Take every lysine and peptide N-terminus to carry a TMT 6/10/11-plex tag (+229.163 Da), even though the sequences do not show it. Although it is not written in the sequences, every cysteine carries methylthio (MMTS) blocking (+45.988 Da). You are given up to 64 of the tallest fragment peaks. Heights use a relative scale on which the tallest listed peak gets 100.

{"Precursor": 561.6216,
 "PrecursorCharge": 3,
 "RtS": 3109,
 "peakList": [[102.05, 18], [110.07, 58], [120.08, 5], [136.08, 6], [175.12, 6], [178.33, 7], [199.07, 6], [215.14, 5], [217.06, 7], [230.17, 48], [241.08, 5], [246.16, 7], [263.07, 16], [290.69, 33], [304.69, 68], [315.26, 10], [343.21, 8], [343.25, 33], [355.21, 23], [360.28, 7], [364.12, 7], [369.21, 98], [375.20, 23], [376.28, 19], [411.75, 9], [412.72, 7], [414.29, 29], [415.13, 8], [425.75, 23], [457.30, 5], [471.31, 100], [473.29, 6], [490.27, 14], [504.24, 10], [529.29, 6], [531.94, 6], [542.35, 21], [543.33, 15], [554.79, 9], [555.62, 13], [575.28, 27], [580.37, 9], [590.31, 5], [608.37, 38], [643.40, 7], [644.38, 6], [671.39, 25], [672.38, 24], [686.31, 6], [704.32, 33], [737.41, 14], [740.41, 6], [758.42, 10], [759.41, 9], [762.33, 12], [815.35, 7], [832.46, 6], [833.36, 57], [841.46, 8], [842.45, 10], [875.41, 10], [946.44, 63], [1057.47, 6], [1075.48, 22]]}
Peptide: HIQELM(ox)ET(ph)K, 0.30
Matched peaks:
376.28,y1 +K
833.36,y4 +M(ox)ET(ph)
946.44,y5 +L
1075.48,y6 +E
608.37,b3 +HIQ
304.69,b3++
737.41,b4 +E
369.21,b4++
425.75,b5++ +L
815.35,y4-H2O
580.37,a3
555.62,precursor-H2O+++
102.05,imm E
110.07,imm H
230.17,whole tag

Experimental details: The sample is from Mus musculus. Experimental condition: strain: C57BL/6J; material: quadriceps muscle; extract: TiO2 phosphopeptide enrichment (acetyl-lysine flow-through); sex: female; mixed groups: young, aged, aged + Corylin, pooled reference. enzyme=trypsin. Measured on Orbitrap Fusion Lumos.